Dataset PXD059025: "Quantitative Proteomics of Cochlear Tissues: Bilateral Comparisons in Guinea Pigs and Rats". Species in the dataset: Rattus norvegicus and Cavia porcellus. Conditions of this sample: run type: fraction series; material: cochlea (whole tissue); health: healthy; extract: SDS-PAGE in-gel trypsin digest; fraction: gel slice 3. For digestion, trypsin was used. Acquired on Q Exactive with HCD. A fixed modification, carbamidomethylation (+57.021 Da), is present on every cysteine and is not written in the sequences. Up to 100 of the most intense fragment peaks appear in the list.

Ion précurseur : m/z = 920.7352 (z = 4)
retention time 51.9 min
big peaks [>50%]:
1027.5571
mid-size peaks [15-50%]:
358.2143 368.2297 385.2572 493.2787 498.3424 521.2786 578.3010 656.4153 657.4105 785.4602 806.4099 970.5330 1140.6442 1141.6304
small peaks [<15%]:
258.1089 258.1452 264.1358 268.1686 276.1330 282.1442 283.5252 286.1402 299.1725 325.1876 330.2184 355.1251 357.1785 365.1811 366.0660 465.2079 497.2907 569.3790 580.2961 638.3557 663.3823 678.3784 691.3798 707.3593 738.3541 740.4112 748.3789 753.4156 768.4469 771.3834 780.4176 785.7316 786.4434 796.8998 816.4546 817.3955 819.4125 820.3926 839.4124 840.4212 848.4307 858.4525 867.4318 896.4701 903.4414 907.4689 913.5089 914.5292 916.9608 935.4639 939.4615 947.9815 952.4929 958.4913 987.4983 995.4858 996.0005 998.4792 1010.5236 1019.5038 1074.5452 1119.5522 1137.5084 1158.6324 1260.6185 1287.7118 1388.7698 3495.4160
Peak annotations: 1027.5571 (y10); 656.4153 (y6); 385.2572 (y3); 1140.6442 (y11); 785.4602 (y7); 970.5330 (y9); 498.3424 (y4); 368.2297 (y3-NH3); 913.5089 (y8); 569.3790 (y5); 1287.7118 (y12); 1388.7698 (y13); 1010.5236 (y10-NH3); 497.2907 (internal VFHL); 286.1402 (internal GLD)
ID: VGGFYGLDESDLDKVFHLPTTTFIGGQESALPLR [90%]
Monoisotopic mass: 3678.8570 Da | Share of listed intensity explained: 38% | Backbone bonds with an ion: 11 of 33 | Protein: 2-oxoglutarate dehydrogenase complex component E1 (OGDH, H0V0P6) | Position in protein: 186-219 | Species: Cavia porcellus | Observed mass: 3678.912 Da | Order taken from the database: V1-T21, P32-R34